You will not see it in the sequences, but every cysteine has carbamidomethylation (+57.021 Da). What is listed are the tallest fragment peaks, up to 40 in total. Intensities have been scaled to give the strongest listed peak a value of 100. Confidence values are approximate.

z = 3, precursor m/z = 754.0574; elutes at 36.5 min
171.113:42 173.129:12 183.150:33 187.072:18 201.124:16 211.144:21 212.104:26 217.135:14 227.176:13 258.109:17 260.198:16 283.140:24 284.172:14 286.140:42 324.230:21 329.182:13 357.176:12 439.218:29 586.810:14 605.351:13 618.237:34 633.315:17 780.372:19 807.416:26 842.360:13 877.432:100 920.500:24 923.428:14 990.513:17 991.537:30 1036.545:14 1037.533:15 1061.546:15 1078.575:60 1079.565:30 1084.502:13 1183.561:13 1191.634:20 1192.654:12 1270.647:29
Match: IDGVVHITNSYALPFEEDIK - 90%
PTMs: none
Elemental formula: C103H158N24O33
Calculated monoisotopic mass: 2259.1423 Da
Mass error: +3.6 ppm
Cleavages seen: 8 of 19
Neutral mass: 2259.150 Da
Matched peaks:
a2: 201.124
y2: 260.198
b3: 286.140
internal ITN: 329.182
y7++: 439.218
internal PFEED: 618.237
y5: 633.315
y6: 780.372
y7: 877.432
y8: 990.513
b10: 1036.545
y9: 1061.546
b12: 1270.647
Probable second peptide in the scan: VADALTNAVAHVDDM[Oxidation]PNALSALSDLHAHK [z=4] - b2 171.113, y2 284.172, b4 357.176, y5 605.351, y7 807.416, y8 920.500, y9 991.537

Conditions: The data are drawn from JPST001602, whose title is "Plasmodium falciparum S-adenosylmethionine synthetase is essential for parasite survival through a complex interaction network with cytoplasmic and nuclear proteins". The proteins were cleaved with trypsin. Peptides were fragmented with HCD.